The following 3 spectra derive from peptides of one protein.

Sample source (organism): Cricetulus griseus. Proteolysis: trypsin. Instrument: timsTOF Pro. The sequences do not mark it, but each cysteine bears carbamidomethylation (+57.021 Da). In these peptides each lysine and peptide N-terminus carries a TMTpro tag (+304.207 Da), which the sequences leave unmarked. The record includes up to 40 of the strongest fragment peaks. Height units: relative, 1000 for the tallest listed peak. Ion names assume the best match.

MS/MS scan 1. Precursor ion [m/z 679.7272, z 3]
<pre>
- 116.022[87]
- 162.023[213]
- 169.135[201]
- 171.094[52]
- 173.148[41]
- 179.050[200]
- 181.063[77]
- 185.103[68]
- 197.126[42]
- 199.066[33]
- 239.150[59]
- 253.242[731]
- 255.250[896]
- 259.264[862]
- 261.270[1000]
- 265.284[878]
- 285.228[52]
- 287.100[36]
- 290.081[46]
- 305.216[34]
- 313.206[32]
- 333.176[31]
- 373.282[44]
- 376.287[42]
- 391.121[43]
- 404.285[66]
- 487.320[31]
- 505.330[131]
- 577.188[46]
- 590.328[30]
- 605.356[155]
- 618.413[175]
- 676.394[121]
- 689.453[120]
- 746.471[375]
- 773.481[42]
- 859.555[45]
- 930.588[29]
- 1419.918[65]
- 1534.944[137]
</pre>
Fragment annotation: y1 at 179.050, b1 at 404.285, b2 at 505.330, b3 at 618.413, b4 at 689.453, b5 at 746.471, b6 at 859.555, b7 at 930.588, b9 at 1419.918, b10 at 1534.944, y2-17 at 290.081, b2-18 at 487.320, a1 at 376.287, intact tag at 305.216
Top hit: VTIAGLAGKDPVQC
Certainty: almost certain

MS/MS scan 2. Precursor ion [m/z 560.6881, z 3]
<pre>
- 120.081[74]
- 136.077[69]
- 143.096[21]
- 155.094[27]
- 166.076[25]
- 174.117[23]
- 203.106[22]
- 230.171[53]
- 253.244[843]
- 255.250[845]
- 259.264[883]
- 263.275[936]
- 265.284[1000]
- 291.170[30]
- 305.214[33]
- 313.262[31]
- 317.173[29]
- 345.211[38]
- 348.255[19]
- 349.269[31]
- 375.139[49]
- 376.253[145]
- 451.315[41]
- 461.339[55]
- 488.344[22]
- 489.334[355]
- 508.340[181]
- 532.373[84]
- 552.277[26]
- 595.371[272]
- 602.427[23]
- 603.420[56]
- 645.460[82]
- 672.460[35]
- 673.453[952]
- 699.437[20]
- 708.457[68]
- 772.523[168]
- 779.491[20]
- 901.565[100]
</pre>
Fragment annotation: y1 at 451.315, y2 at 508.340, y3 at 595.371, y4 at 708.457, y5 at 779.491, b1 at 376.253, b2 at 489.334, b4 at 673.453, b5 at 772.523, b6 at 901.565, a1 at 348.255, a2 at 461.339, a3 at 532.373, a4 at 645.460, intact tag at 305.214
Top hit: ALAIVEALSGK
Certainty: almost certain

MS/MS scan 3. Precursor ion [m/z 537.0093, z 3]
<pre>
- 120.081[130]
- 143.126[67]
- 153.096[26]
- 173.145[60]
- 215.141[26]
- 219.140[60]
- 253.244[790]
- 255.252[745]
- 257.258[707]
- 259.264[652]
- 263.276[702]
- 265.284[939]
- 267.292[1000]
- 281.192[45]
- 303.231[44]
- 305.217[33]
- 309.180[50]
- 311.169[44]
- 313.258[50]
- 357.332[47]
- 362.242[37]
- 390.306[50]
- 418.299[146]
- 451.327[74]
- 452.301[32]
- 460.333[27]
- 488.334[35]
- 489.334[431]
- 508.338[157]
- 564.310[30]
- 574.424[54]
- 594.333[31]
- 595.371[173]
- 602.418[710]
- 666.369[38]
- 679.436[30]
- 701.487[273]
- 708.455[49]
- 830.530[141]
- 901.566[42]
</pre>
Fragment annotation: y2 at 508.338, y3 at 595.371, y4 at 708.455, b1 at 418.299, b2 at 489.334, b3 at 602.418, b4 at 701.487, b5 at 830.530, b6 at 901.566, a1 at 390.306, a3 at 574.424
Top hit: LAIVEALSGK
Certainty: almost certain

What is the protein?
protein deglycase (Park7, G3IEU2).

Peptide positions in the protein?
VTIAGLAGKDPVQC (33-46), ALAIVEALSGK (165-175), LAIVEALSGK (166-175).

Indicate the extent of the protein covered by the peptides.
Coverage = 25/189 residues = 13%.